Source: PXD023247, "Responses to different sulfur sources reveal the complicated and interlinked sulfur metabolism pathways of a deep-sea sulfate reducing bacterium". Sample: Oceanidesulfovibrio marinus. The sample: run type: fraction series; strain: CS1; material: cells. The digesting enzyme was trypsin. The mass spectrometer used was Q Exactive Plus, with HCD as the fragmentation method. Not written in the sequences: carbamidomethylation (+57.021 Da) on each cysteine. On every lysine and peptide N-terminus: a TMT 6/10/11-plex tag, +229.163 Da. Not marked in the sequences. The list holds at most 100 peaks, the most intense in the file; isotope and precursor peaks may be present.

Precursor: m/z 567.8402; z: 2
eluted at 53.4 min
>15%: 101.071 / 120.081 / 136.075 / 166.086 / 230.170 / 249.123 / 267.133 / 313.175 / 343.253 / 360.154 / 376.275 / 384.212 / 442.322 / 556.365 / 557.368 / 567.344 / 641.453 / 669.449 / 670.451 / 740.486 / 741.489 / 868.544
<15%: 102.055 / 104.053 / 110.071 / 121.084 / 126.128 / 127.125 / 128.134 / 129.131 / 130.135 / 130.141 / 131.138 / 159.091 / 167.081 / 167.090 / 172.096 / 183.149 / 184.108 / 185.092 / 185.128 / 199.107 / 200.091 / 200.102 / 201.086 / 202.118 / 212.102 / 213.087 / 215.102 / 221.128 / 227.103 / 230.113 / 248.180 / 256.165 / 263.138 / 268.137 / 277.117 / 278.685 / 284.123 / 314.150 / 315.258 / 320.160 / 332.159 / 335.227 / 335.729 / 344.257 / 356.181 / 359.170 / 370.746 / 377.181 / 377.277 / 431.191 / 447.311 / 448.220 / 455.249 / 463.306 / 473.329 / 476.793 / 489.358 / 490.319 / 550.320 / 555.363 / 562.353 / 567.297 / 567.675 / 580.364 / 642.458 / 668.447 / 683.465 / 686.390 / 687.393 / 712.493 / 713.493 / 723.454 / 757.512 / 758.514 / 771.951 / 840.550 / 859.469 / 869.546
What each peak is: 166.086 y1 | 267.133 y2 | 343.253 b1 | 442.322 b2 | 556.365 b3 | 669.449 b4 | 740.486 b5 | 868.544 b6 | 249.123 y2-18 | 377.181 y3-18 | 448.220 y4-18 | 723.454 b5-17 | 315.258 a1 | 641.453 a4 | 712.493 a5 | 840.550 a6 | 185.128 internal-LA | 200.102 internal-AQ | 202.118 internal-QT-28 | 212.102 internal-QT-18 | 230.113 internal-QT | 101.071 Imm-Q | 120.081 Imm-F | 230.170 cleaved tag | 126.128 tag reporter | 127.125 tag reporter | 128.134 tag reporter | 129.131 tag reporter | 130.135 tag reporter | 130.141 tag reporter | 131.138 tag reporter | 121.084 Imm-F isotope | 167.090 y1 isotope | 268.137 y2 isotope | 344.257 b1 isotope | 557.368 b3 isotope | 642.458 a4 isotope | 670.451 b4 isotope | 713.493 a5 isotope | 741.489 b5 isotope | 869.546 b6 isotope
Best match: LVNLAQTF
Conf.: very high
Other contenders: n/a
Mods: only the fixed ones | Chemical formula: C50[13C]4H88N11[15N]O14 | Error: +1.0 ppm | Explained intensity: 62% | Bond coverage: 7 of 7 | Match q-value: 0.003 | Stretches of unproven order: none